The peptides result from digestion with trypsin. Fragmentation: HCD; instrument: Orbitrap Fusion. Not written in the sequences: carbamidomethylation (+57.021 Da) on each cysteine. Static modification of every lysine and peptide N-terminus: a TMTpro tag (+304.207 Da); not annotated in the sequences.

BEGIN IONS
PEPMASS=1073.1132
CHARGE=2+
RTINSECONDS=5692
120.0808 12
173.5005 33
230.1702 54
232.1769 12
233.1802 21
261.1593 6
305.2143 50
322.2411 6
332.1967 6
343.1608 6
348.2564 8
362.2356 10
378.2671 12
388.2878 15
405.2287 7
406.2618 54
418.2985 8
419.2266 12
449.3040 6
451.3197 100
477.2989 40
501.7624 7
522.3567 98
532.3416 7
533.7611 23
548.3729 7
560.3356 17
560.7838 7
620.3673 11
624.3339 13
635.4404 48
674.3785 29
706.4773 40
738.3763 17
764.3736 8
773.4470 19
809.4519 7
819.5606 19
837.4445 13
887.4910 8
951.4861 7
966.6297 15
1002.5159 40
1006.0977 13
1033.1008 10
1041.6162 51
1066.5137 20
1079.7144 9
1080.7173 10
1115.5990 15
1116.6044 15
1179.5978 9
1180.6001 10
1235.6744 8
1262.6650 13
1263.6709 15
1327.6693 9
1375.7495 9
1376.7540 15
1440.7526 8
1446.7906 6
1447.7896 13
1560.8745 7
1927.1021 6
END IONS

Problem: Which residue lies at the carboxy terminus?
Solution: K (lysine).

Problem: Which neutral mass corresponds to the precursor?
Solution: Evaluating 2 × (m/z − 1.00728) gives 2144.212 Da.

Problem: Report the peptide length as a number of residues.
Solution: 14 amino acid residues.

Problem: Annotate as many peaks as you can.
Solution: 451.3197 is y1 +K, 522.3567 is y2 +A, 635.4404 is y3 +I, 706.4773 is y4 +A, 819.5606 is y5 +L, 966.6297 is y6 +F, 1079.7144 is y7 +L, 406.2618 is b1 +T, 477.2989 is b2 +A, 624.3339 is b3 +M(ox), 738.3763 is b4 +N, 837.4445 is b5 +V, 951.4861 is b6 +N, 1066.5137 is b7 +D, 1179.5978 is b8 +L, 560.3356 is b3-CH4SO, 674.3785 is b4-CH4SO, 773.4470 is b5-CH4SO, 887.4910 is b6-CH4SO, 1002.5159 is b7-CH4SO, 1115.5990 is b8-CH4SO, 1262.6650 is b9-CH4SO, 1375.7495 is b10-CH4SO, 1446.7906 is b11-CH4SO, 378.2671 is a1, 449.3040 is a2, 809.4519 is a5, 261.1593 is internal-LF, 332.1967 is internal-FLA, 343.1608 is internal-NDL, 120.0808 is immonium F, 305.2143 is tag ion, 1080.7173 is y7 13C, 1116.6044 is b8-CH4SO 13C, 1180.6001 is b8 13C, 1263.6709 is b9-CH4SO 13C

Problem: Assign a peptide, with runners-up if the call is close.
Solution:
- TAM(ox)NVNDLFLAIAK, confident, 99%

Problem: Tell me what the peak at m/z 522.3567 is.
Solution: The annotation at m/z 522.3567 is y2, which stands for the last 2 residues (AK), charge 1+.

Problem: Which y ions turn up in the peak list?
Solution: y1, y2, y3, y4, y5, y6 and y7.